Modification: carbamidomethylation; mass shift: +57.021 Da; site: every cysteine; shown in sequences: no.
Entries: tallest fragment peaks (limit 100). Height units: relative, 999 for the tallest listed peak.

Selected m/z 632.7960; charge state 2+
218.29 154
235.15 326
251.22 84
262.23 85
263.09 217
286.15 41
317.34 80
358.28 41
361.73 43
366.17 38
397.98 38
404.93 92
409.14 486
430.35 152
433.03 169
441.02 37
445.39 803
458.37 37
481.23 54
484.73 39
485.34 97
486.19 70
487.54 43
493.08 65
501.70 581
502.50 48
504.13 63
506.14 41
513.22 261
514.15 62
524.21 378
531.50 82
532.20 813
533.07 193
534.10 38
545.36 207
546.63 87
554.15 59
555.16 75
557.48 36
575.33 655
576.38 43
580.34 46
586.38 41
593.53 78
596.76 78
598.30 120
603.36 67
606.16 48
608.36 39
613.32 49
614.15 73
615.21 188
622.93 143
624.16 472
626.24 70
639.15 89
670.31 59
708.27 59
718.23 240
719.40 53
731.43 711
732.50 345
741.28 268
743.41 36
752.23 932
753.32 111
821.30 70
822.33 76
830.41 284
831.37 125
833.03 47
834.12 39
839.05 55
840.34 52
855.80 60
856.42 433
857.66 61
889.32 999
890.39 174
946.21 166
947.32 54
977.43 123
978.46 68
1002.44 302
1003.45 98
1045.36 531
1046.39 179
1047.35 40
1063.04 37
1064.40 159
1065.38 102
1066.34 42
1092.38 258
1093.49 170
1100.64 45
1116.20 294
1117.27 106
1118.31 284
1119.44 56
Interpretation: DFLHIDDFDK (0.99)
Elemental formula: C58H81N13O19 | Intensity explained: 48% | Backbone bonds with an ion: 9 of 9 | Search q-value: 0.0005 | Observed mass: 1263.577 Da
Fragment annotation:
  235.15 a2
  262.23 y2
  263.09 b2
  409.14 y3
  445.39 y7++
  501.70 y8++
  506.14 y4-H2O
  513.22 b4
  514.15 b4 M+1
  524.21 y4
  575.33 y9++
  598.30 a5
  608.36 b5-H2O
  624.16 prec-H2O++
  626.24 b5
  639.15 y5
  741.28 b6
  752.23 y6
  753.32 y6 M+1
  856.42 b7
  889.32 y7
  890.39 y7 M+1
  1002.44 y8
  1118.31 b9
  1119.44 b9 M+1

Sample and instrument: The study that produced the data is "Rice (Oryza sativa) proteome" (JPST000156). Organism(s): Oryza sativa. The sample: material: undifferentiated cultured cells; extract: tryptic digest; fraction: SCX fraction 2. The protein sample was treated with trypsin for digestion. Analysis was carried out on LTQ Orbitrap. Fragments were measured at unit resolution, so match them within 0.5 m/z.